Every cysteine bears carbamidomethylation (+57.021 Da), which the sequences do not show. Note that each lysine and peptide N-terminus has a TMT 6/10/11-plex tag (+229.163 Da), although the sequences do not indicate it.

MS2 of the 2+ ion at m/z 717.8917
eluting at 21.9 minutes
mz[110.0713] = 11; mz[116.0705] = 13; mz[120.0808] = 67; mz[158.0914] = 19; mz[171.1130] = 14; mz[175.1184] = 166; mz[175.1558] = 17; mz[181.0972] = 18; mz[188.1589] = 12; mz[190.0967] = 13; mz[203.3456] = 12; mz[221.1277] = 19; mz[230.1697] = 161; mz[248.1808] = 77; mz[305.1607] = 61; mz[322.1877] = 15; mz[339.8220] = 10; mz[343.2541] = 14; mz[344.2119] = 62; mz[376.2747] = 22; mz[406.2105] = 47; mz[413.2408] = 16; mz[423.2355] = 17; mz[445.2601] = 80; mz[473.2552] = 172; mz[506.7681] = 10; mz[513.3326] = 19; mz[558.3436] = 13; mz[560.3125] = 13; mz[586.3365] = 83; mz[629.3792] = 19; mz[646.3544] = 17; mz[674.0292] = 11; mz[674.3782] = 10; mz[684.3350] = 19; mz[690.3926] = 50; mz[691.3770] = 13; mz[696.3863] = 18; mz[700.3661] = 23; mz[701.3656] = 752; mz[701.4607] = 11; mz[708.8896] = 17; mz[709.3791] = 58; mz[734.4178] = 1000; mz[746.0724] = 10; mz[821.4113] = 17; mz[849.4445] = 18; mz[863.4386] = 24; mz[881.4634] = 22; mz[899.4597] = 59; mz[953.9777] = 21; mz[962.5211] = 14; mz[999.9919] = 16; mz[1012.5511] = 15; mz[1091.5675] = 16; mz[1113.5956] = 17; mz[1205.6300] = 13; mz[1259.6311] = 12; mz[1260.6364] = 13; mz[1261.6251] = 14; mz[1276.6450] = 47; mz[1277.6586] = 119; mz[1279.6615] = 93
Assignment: NEIDPTLTFR
Confidence: 99%
Other possibilities: none
Precursor mass error: -2.0 ppm
Intensity explained: 78%
Backbone bonds with an ion: 8 of 9
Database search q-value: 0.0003
Neutral mass: 1433.769 Da
Peak identities:
m/z 120.08: imm F
m/z 158.09: y1-NH3
m/z 175.12: y1
m/z 230.17: intact tag
m/z 305.16: y2-NH3
m/z 322.19: y2
m/z 344.21: b1
m/z 406.21: y3-NH3
m/z 413.24: int. PTLT
m/z 423.24: y3
m/z 445.26: a2
m/z 473.26: b2
m/z 558.34: a3
m/z 586.34: b3
m/z 684.34: b4-NH3
m/z 701.37: b4
m/z 708.89: parent-H2O++
m/z 709.38: parent-NH3++
m/z 734.42: y6
m/z 849.44: y7
m/z 881.46: b6-H2O
m/z 899.46: b6
m/z 962.52: y8
m/z 1012.55: b7
m/z 1091.57: y9
m/z 1113.60: b8

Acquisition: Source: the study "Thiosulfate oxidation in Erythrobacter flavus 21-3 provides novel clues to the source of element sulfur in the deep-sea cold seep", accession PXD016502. Organism: Qipengyuania flava. The sample: strain: 21-3; genome: CP032228; material: cells; genotype: wild type; medium: 2216E marine broth in artificial seawater. Digestion: trypsin. Which instrument and fragmentation? Q Exactive Plus and HCD.